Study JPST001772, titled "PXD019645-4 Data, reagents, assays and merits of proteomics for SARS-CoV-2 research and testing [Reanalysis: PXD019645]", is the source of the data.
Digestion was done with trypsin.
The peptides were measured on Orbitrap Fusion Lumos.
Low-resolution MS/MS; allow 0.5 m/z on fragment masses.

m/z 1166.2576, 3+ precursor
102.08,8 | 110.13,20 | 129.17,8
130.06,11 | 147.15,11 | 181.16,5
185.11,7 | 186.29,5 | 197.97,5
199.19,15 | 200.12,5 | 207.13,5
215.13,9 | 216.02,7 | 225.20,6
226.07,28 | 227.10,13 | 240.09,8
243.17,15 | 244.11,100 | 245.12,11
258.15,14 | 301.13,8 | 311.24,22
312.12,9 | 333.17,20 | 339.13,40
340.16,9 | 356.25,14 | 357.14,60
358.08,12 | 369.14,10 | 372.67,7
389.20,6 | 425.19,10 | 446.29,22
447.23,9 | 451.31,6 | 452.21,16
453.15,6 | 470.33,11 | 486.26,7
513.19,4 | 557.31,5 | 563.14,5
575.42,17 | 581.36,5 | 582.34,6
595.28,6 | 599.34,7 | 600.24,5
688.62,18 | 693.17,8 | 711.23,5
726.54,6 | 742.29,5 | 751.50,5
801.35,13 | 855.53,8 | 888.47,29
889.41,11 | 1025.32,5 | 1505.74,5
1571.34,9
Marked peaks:
102.08  a1
110.13  imm. H
129.17  y1-H2O
130.06  y1-NH3
147.15  y1
226.07  b2-H2O
244.11  b2
258.15  y2-H2O
333.17  y3
339.13  b3-H2O
357.14  b3
358.08  b3 13C
446.29  y4
447.23  y4 13C
452.21  b4-H2O
453.15  b4-H2O 13C
470.33  b4
575.42  y5
581.36  b5-H2O
582.34  b5-NH3
599.34  b5
801.35  y7
888.47  y8
889.41  y8 13C
Interpretation: ENLLEEQGSIALRQEQIDNQYHSLLELGEK
Certainty: 0.90
Alternatives: n/a
Mods: none
Calculated mass: 3495.7482 Da
Precursor mass error: +0.8 ppm
Intensity explained: 60%
Bonds covered: 10 of 29
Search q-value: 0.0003
Measured neutral mass: 3495.751 Da